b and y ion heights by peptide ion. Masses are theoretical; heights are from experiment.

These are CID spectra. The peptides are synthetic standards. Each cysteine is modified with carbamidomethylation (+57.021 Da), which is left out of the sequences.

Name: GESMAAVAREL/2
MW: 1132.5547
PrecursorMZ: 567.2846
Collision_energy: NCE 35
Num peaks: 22
187.071 3 b2
261.145 10 y2
274.103 4 b3
405.144 4 b4
417.246 40 y3
430.737 4 y8++
437.216 13 b9++
474.253 14 y9++
476.181 14 b5
488.283 100 y4
501.737 36 b10++
538.774 5 y10++
547.218 28 b6
587.351 44 y5
646.286 40 b7
658.388 41 y6
717.324 25 b8
729.425 28 y7
860.466 5 y8
873.425 51 b9
947.498 8 y9
1002.467 18 b10

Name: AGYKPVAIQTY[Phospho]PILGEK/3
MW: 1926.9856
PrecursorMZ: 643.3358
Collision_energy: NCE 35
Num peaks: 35
276.155 2 y2
292.129 1 b3
328.703 4 y6++
333.177 7 y3
344.195 3 b7++
400.737 28 b8++
420.224 2 b4
446.261 6 y4
450.217 4 y7++
464.766 24 b9++
500.741 49 y8++
515.290 20 b10++
517.277 2 b5
559.345 4 y5
564.770 100 y9++
616.345 22 b6
621.312 41 y10++
636.805 19 b11++
656.398 52 y6
685.331 5 b12++
687.382 65 b7
706.365 2 y12++
741.873 4 b13++
754.892 2 y13++
798.415 14 b14++
800.466 82 b8
818.939 6 y14++
826.926 17 b15++
891.447 15 b16++
899.427 28 y7
900.471 22 y15++
928.525 33 b9
928.982 20 y16++
1000.475 50 y8
1128.534 3 y9

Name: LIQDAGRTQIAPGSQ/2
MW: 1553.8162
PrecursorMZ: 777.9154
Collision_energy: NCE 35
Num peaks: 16
388.183 52 y4
459.220 25 y5
572.304 2 y6
632.854 2 b12++
664.831 3 y13++
700.362 1 y7
704.881 11 b14++
754.421 2 b7
801.410 1 y8
855.468 2 b8
983.527 5 b9
1014.533 3 y10
1096.611 37 b10
1167.648 100 b11
1200.597 1 y12
1408.754 1 b14

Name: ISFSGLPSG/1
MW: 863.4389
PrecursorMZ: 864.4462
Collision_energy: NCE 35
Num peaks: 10
260.124 5 y3
373.208 2 y4
430.230 2 y5
492.245 20 b5
517.262 3 y6
605.329 100 b6
664.330 8 y7
702.382 4 b7
751.362 1 y8
789.414 8 b8

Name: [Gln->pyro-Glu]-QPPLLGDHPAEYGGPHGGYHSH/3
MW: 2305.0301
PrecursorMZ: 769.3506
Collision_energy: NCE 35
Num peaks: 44
243.109 2 y2
306.145 7 b3
380.168 2 y3
397.670 1 y7++
419.229 19 b4
446.196 1 y8++
474.707 2 y9++
503.218 3 y10++
532.313 12 b5
584.750 14 y11++
589.334 2 b6
600.253 2 y5
649.271 2 y12++
657.274 10 y6
679.822 1 b13++
684.789 4 y13++
704.361 1 b7
708.333 1 b14++
733.316 41 y14++
794.333 5 y7
801.845 29 y15++
825.389 10 b16++
841.420 15 b8
853.900 3 b17++
859.359 8 y16++
882.410 1 b18++
887.869 100 y17++
891.386 3 y8
944.411 21 y18++
948.407 2 y9
963.942 4 b19++
1000.954 4 y19++
1005.429 4 y10
1009.510 2 b10
1032.472 37 b20++
1049.480 13 y20++
1075.988 27 b21++
1138.553 11 b11
1168.492 2 y11
1301.616 3 b12
1358.638 2 b13
1368.572 1 y13
1415.659 4 b14
1465.624 2 y14

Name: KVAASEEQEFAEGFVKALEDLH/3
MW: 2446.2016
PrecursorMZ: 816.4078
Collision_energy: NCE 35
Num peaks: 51
269.161 12 y2
299.208 2 b3
358.185 2 b7++
370.245 3 b4
384.188 5 y3
413.227 2 y7++
457.277 2 b5
462.761 2 y8++
486.735 2 b9++
513.230 5 y4
536.295 2 y9++
560.269 2 b10++
564.806 11 y10++
586.320 4 b6
626.314 6 y5
629.327 5 y11++
660.309 3 b12++
664.846 7 y12++
688.820 6 b13++
697.352 21 y6
715.362 6 b7
738.380 8 y13++
762.354 4 b14++
802.901 7 y14++
825.446 10 y7
843.421 4 b8
866.931 2 y15++
875.936 4 b16++
911.455 9 b17++
924.515 10 y8
931.452 9 y16++
967.997 5 b18++
972.463 9 b9
995.973 5 y17++
1032.518 5 b19++
1039.489 23 y18++
1071.583 3 y9
1075.008 8 y19++
1090.031 100 b20++
1110.526 69 y20++
1119.532 6 b10
1128.605 10 y10
1146.573 49 b21++
1160.061 41 y21++
1190.569 6 b11
1257.647 4 y11
1319.611 7 b12
1328.684 3 y12
1376.633 2 b13
1523.701 3 b14
1622.770 5 b15

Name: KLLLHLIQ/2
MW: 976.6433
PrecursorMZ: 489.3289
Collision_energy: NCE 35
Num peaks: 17
147.076 26 y1
242.186 6 b2
260.160 24 y2
303.210 2 b5++
355.270 10 b3
359.752 13 b6++
373.245 10 y3
416.294 35 b7++
425.281 7 y7++
468.354 35 b4
510.303 32 y4
605.413 28 b5
623.388 17 y5
718.497 40 b6
736.472 24 y6
831.581 100 b7
849.556 24 y7

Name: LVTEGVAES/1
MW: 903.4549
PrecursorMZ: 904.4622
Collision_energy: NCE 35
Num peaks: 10
314.207 1 b3
443.250 2 b4
462.219 4 y5
500.271 4 b5
591.262 9 y6
599.340 39 b6
670.377 40 b7
692.310 26 y7
791.378 1 y8
799.420 100 b8

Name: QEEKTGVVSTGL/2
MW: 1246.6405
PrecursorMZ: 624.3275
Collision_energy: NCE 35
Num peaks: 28
189.123 4 y2
258.108 5 b2
290.171 7 y3
337.161 1 b6++
377.203 27 y4
387.151 6 b3
431.256 3 y9++
436.230 7 b8++
476.271 33 y5
479.746 4 b9++
495.777 5 y10++
515.246 21 b4
530.269 14 b10++
558.780 100 b11++
560.298 17 y11++
575.340 13 y6
616.294 31 b5
632.361 2 y7
673.315 8 b6
733.409 15 y8
772.384 48 b7
861.504 13 y9
871.452 96 b8
958.484 21 b9
990.547 9 y10
1059.532 9 b10
1116.553 5 b11
1119.589 3 y11

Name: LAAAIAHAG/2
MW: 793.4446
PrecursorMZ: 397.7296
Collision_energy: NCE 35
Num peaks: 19
147.076 2 y2
185.128 42 b2
234.632 9 y5++
256.166 15 b3
270.150 1 y6++
284.135 6 y3
305.669 7 y7++
324.695 2 b7++
327.203 55 b4
341.188 3 y8++
355.172 32 y4
360.214 11 b8++
440.287 20 b5
468.257 30 y5
511.324 3 b6
539.294 22 y6
610.331 100 y7
648.383 5 b7
681.368 10 y8